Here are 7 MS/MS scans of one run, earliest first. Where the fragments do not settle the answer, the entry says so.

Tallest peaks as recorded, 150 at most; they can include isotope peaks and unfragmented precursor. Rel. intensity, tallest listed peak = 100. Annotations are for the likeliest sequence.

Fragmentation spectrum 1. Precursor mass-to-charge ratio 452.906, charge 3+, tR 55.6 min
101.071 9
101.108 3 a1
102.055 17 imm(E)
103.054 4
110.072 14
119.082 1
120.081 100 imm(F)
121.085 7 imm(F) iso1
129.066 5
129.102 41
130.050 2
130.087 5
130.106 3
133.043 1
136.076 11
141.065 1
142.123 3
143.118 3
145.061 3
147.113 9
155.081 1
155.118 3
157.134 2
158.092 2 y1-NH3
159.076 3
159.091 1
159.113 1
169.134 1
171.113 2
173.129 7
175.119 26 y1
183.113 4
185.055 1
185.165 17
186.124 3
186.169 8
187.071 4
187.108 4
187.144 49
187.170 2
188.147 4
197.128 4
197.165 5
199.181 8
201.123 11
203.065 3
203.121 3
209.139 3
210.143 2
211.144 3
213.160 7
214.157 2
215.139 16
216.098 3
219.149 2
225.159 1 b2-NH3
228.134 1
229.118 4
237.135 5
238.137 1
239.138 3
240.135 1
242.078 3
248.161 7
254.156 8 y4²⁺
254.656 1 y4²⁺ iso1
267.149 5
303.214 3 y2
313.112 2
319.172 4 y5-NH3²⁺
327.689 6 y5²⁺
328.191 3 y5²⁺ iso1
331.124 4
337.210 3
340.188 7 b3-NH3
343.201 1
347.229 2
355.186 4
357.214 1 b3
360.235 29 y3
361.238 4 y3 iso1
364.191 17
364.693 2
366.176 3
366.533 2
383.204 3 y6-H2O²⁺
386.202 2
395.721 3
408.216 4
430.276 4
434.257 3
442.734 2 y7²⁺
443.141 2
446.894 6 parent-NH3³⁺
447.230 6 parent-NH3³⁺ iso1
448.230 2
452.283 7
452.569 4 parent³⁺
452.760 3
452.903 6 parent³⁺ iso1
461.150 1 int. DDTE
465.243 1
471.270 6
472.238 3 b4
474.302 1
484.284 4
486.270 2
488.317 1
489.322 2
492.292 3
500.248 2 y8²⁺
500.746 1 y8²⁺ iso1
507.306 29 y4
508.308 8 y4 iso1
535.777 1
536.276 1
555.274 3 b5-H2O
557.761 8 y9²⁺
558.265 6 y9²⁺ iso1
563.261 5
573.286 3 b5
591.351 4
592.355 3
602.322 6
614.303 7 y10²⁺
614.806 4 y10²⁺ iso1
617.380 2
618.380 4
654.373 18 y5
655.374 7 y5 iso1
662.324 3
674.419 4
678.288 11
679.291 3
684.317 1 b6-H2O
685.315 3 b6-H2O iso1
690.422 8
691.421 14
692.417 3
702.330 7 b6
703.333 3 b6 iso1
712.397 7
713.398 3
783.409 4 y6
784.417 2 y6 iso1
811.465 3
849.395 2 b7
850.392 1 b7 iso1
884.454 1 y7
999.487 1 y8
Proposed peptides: {"KLDDTEFFGKR isolated at M+1": 0.99}
Modified residues: none | Cleavages seen: 10 of 10 | Species: Nematostella vectensis

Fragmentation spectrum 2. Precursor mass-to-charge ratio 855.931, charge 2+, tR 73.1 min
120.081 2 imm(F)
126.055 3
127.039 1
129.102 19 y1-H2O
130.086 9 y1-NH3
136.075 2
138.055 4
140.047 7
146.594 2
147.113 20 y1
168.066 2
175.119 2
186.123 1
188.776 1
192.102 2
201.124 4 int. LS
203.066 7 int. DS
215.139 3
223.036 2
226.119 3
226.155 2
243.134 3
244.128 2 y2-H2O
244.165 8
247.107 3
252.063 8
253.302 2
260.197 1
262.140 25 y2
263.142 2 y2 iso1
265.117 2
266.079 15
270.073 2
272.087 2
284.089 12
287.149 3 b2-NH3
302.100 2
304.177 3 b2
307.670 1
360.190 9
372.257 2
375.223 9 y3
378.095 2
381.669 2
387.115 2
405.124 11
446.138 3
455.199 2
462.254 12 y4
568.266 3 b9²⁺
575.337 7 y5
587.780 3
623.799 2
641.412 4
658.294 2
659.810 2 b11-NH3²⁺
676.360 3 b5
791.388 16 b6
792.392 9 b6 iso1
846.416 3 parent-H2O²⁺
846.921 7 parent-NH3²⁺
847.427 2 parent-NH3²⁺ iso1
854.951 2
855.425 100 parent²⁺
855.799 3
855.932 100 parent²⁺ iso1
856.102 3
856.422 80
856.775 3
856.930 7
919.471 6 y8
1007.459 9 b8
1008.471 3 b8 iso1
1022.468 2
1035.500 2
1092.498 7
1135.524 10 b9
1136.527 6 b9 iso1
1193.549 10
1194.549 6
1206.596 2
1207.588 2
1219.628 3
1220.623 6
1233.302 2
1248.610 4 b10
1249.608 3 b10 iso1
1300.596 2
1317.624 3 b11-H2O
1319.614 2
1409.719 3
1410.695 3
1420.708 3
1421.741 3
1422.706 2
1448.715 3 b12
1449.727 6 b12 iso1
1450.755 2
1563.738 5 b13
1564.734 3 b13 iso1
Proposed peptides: {"FRQMIDSEQLSIDK isolated at M+1": 0.99}
Modified residues: none | Cleavages seen: 9 of 13

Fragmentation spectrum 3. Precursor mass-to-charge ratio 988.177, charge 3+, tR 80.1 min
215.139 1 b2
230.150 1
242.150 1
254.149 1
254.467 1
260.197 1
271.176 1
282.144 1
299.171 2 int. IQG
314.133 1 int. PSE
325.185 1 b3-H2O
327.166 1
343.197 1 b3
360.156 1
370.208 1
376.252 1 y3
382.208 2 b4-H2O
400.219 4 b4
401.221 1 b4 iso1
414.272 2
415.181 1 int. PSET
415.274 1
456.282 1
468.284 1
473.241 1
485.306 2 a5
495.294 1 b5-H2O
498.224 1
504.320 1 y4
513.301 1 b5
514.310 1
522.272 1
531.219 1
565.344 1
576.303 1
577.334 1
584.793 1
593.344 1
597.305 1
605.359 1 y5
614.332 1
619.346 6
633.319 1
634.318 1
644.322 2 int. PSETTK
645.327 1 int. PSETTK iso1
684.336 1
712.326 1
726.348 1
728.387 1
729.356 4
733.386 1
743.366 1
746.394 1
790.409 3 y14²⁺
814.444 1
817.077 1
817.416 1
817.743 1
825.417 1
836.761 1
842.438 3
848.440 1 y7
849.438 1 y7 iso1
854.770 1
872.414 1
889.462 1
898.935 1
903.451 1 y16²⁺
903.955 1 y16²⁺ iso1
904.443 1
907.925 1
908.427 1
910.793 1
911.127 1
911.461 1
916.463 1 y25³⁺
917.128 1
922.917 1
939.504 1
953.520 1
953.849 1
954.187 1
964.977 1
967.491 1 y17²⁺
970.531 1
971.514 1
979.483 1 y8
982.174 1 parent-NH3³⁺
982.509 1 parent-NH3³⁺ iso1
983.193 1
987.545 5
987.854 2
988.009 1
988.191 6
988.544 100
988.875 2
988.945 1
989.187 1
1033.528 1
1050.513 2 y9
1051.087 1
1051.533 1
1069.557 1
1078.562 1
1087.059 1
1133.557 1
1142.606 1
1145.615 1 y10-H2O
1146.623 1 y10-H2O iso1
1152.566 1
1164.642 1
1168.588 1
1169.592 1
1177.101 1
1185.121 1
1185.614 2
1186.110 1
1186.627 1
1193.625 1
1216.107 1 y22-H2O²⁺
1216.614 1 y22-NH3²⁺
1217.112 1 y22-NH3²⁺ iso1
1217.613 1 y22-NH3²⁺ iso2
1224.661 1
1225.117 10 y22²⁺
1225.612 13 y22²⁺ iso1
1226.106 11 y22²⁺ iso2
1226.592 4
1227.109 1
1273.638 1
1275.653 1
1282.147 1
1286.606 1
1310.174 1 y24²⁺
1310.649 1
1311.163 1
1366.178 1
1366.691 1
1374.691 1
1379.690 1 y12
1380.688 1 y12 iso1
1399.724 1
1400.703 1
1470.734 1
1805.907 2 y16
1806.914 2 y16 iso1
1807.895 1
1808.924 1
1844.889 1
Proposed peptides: {"TIQGIPSETTKPESLSEIAMQDTQTKK isolated at M+1": 0.99}
Modified residues: none | Cleavages seen: 14 of 26 | Species: Nematostella vectensis

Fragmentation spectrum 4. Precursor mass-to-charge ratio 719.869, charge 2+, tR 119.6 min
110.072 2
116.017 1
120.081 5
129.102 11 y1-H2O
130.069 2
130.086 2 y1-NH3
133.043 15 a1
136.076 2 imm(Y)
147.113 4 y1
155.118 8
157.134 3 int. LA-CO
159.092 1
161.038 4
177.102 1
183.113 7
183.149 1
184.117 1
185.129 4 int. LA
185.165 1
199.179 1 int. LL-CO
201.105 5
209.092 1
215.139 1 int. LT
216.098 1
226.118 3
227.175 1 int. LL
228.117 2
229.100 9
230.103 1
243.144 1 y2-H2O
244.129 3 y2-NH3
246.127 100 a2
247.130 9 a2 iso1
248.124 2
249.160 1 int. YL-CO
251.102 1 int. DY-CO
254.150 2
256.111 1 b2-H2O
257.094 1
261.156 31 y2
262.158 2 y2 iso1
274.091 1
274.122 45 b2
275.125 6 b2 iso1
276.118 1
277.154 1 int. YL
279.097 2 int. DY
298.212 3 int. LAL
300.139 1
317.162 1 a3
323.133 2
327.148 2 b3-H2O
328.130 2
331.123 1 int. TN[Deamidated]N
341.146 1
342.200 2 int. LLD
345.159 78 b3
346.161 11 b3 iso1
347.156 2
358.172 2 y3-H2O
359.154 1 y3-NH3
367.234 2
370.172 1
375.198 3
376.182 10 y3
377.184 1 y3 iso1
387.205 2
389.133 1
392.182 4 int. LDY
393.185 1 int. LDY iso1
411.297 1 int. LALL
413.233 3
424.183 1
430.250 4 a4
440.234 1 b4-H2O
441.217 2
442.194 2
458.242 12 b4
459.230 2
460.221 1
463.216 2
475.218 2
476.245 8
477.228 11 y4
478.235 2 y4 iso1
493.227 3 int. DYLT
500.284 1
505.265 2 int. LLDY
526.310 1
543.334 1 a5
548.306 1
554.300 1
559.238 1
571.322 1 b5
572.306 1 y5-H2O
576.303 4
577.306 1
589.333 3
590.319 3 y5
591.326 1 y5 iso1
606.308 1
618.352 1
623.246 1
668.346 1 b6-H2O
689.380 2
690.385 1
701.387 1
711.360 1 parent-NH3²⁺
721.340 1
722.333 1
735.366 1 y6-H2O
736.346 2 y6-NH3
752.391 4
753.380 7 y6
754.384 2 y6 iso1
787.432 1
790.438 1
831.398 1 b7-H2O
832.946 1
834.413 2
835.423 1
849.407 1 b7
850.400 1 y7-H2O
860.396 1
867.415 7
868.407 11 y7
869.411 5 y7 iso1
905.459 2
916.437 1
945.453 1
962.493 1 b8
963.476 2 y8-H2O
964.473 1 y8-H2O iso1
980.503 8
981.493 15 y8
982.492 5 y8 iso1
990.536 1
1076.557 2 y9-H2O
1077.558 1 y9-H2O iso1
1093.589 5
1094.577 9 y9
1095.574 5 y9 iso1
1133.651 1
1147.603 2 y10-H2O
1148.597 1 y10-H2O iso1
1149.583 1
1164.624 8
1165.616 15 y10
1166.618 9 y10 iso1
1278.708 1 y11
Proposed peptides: {"C[Carbamidomethyl]LALLDYLTN[Deamidated]NK": 0.95}
Modified residues: carbamidomethylation on C1 and deamidation on N10 | Cleavages seen: 11 of 11 | Species: Nematostella vectensis

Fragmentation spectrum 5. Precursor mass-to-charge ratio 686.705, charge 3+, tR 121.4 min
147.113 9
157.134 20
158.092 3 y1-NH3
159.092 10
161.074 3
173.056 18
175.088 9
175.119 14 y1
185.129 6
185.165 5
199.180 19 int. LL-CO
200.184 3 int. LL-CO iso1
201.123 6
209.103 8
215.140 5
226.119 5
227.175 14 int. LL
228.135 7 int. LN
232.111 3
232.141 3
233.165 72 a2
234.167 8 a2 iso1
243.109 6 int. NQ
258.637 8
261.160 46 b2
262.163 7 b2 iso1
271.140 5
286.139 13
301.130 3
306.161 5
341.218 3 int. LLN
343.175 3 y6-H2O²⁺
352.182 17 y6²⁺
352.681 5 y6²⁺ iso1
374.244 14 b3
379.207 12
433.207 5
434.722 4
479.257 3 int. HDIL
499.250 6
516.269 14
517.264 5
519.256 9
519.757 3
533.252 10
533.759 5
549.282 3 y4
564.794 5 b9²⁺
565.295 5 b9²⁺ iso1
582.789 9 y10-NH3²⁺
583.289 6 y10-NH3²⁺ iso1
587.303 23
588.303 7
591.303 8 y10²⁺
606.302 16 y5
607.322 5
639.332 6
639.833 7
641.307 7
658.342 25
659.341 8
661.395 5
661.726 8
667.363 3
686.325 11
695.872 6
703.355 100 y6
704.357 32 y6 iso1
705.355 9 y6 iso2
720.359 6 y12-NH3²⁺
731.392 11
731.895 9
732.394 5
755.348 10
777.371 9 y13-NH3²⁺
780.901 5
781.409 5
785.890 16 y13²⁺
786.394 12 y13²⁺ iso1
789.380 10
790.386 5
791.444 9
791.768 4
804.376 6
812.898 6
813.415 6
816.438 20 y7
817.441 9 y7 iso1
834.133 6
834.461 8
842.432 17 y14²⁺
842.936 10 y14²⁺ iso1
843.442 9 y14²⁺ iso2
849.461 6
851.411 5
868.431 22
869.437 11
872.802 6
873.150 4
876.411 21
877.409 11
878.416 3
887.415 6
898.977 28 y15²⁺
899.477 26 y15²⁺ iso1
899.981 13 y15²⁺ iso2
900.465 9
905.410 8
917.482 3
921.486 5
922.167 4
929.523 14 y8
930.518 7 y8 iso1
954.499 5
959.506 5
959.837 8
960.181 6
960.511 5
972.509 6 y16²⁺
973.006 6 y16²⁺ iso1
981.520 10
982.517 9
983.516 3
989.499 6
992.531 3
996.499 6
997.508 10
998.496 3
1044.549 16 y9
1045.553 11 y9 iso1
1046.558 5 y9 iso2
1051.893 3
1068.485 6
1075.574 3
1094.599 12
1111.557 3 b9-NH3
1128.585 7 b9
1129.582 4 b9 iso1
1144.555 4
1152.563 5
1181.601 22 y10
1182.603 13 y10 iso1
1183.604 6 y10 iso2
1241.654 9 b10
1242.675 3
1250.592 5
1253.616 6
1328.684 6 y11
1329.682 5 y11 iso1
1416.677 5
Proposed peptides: {"LFLLNQFHDILPGTC[Carbamidomethyl]IR isolated at M+1": 0.99}
Modified residues: carbamidomethylation on C15 | Cleavages seen: 13 of 16 | Species: Nematostella vectensis

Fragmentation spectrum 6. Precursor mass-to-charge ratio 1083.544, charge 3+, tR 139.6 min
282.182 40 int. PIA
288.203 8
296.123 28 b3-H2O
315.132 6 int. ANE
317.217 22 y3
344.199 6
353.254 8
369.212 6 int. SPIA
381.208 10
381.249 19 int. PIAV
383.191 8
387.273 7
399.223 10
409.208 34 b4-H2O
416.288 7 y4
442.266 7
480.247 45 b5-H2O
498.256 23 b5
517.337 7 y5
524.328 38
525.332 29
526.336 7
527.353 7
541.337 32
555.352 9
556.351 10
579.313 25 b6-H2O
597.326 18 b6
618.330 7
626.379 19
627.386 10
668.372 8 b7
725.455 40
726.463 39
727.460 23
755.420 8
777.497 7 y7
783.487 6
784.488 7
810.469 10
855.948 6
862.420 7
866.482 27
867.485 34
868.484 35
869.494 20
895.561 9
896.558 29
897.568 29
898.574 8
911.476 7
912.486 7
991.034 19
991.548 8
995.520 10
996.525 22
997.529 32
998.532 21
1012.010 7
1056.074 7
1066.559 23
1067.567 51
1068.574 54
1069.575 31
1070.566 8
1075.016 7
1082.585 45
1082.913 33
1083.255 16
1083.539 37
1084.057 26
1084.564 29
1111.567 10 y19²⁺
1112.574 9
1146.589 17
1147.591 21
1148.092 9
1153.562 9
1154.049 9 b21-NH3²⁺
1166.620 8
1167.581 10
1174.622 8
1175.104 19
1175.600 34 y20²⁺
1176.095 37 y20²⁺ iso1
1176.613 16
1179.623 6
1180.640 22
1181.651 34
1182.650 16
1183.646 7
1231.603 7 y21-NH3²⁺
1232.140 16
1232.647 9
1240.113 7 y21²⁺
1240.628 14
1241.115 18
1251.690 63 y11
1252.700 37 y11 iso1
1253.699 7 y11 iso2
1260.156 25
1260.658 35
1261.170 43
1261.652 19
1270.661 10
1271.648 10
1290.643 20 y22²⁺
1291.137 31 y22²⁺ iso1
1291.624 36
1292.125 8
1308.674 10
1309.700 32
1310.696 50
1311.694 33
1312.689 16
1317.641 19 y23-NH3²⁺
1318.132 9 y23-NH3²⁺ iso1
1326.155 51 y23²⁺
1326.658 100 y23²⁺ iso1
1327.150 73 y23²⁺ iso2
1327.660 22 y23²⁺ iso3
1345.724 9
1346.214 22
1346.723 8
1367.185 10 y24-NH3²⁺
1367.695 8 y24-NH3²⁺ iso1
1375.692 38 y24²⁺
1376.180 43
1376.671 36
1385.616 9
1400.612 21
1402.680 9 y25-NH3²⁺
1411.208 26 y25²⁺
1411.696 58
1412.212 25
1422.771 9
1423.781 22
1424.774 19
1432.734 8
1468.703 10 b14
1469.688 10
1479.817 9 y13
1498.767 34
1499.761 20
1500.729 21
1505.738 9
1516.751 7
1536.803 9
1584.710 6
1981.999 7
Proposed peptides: {"ESPIAVATEQANEQHYEVPTEFFLTVLGK isolated at M+1": 0.99}
Modified residues: none | Cleavages seen: 14 of 28 | Species: Nematostella vectensis

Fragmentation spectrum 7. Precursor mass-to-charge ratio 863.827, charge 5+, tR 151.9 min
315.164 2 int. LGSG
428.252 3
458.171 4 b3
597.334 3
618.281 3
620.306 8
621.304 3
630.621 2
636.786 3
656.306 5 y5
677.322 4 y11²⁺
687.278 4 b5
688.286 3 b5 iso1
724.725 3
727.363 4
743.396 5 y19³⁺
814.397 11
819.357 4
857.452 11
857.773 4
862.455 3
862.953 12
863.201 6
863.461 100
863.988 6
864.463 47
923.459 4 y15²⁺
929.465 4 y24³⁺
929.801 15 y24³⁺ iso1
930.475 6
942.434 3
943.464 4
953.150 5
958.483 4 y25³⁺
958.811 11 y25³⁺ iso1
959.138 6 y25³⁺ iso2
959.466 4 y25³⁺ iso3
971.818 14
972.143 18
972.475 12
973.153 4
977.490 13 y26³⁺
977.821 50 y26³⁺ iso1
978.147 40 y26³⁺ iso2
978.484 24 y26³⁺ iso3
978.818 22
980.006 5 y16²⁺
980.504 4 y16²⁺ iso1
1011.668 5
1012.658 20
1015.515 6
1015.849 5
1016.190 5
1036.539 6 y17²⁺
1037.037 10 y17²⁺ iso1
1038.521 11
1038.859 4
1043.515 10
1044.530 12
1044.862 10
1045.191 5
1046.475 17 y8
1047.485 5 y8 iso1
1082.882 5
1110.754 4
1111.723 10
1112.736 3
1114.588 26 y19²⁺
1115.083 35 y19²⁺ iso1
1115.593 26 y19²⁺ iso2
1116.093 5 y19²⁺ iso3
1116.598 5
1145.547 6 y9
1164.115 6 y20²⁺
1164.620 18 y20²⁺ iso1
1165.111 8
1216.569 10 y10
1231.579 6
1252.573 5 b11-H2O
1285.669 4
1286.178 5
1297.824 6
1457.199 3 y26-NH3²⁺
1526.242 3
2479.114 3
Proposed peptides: {"MYYQTGPQTLSLGSGC[Carbamidomethyl]NQVGVILHELLHAVGFWHEQSR isolated at M+2": 0.70, "MYYQTGPQTLSLGSGC[Carbamidomethyl]N[Deamidated]QVGVILHELLHAVGFWHEQSR isolated at M+1": 0.15}
Species: Nematostella vectensis

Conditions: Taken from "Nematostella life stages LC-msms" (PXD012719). Taxonomy: Nematostella vectensis. The peptides result from digestion with trypsin. Instrument: Q Exactive; fragmentation: HCD.